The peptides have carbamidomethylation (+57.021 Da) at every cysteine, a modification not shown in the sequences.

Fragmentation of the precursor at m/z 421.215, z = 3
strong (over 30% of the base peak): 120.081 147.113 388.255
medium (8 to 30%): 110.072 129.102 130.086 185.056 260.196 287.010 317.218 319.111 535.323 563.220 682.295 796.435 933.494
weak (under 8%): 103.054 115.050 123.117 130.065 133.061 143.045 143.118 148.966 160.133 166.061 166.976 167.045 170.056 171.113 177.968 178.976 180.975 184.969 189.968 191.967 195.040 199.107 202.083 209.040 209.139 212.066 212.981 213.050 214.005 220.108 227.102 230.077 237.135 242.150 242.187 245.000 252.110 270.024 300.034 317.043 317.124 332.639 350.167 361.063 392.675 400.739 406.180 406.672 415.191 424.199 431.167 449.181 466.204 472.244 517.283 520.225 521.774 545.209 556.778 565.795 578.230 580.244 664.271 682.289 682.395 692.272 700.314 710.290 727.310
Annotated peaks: y(1)+ +K (147.11) | y(2)+ +L (260.20) | y(3)+ +G (317.22) | y(4)+ +A (388.26) | y(5)+ +F (535.32) | y(6)+ +F (682.40) | y(7)+ +N (796.44) | y(8)+ +H (933.49) | b(2)+ +DN (230.08) | b(4)+ +VH (466.20) | b(5)+ +N (580.24) | b(6)+ +F (727.31) | y(1)-H2O+ (129.10) | y(1)-NH3+ (130.09) | y(2)-H2O+ (242.19) | b(2)-H2O+ (212.07) | b(2)-NH3+ (213.05) | b(4)-NH3+ (449.18) | b(5)-NH3+ (563.22) | b(6)-NH3+ (710.29) | a(2)+ (202.08) | int GL-CO (143.12) | int GL (171.11) | int VH-CO (209.14) | int VH (237.14) | int AGL (242.15) | int HN (252.11) | immonium H (110.07) | immonium F (120.08)
Proposed peptide: DNVHNFFAGLK, 0.99
Chemical formula: C58H84N16O16
Monoisotopic mass: 1260.6251 Da
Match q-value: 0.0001
Source protein: RNA binding motif protein 12B (rbm12bb, E7F6E2)
Location: 170-180
Protein's organism: Danio rerio
Neutral mass: 1260.623 Da
Order taken from the database: D1-N2

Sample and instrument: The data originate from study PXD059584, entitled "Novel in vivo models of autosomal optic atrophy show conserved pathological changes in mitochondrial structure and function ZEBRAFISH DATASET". organism=Danio rerio. The sample: material: larval heads. Proteolytic enzyme: trypsin. Mass spectrometer: Q Exactive. The software merged each recognised isotope cluster into one peak at charge 1.